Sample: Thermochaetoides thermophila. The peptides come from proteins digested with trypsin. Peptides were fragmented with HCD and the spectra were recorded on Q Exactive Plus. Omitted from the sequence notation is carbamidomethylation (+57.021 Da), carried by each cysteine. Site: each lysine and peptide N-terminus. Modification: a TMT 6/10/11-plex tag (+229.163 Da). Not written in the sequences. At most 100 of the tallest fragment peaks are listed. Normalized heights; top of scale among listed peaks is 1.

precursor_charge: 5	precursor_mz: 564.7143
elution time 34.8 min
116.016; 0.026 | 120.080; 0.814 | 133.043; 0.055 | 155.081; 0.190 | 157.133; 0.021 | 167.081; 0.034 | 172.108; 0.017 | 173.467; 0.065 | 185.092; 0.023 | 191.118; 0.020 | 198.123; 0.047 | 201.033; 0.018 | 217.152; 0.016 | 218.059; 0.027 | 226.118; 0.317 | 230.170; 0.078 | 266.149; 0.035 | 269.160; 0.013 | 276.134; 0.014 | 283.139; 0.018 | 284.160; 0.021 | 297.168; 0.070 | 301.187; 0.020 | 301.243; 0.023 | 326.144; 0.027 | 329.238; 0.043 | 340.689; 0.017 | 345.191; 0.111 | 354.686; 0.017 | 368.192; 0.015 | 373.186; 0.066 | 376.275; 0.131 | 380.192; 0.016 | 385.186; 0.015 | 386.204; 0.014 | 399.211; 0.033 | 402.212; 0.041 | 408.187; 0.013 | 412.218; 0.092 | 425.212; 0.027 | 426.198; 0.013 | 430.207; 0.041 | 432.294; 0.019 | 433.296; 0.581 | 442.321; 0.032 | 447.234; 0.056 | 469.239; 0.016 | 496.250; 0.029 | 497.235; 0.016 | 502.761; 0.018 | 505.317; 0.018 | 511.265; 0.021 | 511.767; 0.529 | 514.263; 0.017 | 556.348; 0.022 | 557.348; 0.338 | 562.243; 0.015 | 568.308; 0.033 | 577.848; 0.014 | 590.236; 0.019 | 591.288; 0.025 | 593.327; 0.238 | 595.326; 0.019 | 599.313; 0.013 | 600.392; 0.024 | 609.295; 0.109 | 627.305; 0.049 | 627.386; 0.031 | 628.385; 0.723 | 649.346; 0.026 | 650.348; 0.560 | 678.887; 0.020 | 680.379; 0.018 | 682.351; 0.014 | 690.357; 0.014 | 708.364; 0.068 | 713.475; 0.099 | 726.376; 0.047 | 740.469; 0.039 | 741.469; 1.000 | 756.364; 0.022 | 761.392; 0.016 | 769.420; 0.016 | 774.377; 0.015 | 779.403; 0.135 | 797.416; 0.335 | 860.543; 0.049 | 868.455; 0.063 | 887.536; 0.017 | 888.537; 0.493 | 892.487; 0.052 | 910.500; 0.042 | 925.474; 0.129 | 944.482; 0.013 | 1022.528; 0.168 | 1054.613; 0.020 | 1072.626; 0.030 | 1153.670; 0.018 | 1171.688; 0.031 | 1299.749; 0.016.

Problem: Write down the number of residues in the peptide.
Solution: Residue count: 24.

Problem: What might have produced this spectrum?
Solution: {"VLDALFPSVQGGTVAIPGAFGCGK": "near certain, 99%"}

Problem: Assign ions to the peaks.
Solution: [(120.08, "imm F"), (133.04, "imm C(cam)"), (155.08, "PG internal"), (167.08, "PS-H2O internal"), (185.09, "PS internal"), (217.15, "y(2) 2+"), (218.06, "GC internal"), (226.12, "PGA internal"), (230.17, "intact tag"), (266.15, "PSV-H2O internal"), (276.13, "GAF internal"), (284.16, "PSV internal"), (297.17, "y(3) 2+"), (301.24, "a(1)"), (329.24, "b(1)"), (373.19, "PGAF internal"), (376.28, "y(1)"), (399.21, "y(5) 2+"), (412.22, "PSVQ internal"), (430.21, "PGAFG internal"), (433.30, "y(2)"), (442.32, "b(2)"), (469.24, "PSVQG internal"), (511.77, "y(8) 2+"), (557.35, "b(3)"), (568.31, "y(9) 2+"), (590.24, "PGAFGC internal"), (593.33, "y(3)"), (600.39, "a(4)"), (628.39, "b(4)"), (650.35, "y(4)"), (713.48, "a(5)"), (741.47, "b(5)"), (797.42, "y(5)"), (860.54, "a(6)"), (868.46, "y(6)"), (888.54, "b(6)"), (925.47, "y(7)"), (1022.53, "y(8)"), (1054.61, "b(8)-H2O"), (1072.63, "b(8)"), (1153.67, "b(9)-H2O"), (1171.69, "b(9)"), (1299.75, "b(10)")]